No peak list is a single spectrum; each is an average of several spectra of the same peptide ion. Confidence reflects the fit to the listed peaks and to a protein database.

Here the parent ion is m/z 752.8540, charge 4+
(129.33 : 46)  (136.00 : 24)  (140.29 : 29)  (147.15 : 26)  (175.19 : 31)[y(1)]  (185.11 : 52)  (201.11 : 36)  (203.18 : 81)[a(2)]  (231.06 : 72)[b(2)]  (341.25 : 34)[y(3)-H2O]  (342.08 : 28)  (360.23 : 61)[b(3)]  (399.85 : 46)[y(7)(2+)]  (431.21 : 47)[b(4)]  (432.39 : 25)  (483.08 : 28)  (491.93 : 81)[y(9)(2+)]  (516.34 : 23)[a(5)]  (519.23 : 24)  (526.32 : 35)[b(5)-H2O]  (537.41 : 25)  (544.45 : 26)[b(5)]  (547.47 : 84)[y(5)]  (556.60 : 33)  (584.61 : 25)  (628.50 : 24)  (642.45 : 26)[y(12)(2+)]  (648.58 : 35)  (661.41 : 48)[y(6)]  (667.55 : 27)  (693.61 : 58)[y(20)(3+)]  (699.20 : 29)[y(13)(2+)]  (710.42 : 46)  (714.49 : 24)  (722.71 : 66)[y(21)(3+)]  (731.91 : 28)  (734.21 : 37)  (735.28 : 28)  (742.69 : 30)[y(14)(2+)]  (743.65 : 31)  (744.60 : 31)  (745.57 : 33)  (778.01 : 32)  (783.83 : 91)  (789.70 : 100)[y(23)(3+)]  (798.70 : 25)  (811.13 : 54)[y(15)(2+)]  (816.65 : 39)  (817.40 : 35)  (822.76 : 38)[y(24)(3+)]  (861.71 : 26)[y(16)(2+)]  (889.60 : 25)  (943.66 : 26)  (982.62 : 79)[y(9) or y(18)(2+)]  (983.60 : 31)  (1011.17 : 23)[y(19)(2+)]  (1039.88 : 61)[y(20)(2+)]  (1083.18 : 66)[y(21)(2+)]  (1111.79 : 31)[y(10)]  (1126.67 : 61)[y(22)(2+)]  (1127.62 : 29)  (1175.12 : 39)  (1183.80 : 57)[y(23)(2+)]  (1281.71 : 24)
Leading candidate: TEEALVNSSGGNQTHSLGDEPSHNTSLAR 99%
Modifications: none
Elemental formula: C121H194N40O50
Calculated monoisotopic mass: 3007.3867 Da
Explained intensity: 56%
Cleavages seen: 20 of 28

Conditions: Sample from Zea mays. Fragmentation | HCD. Low-resolution MS/MS; allow 0.5 m/z on fragment masses.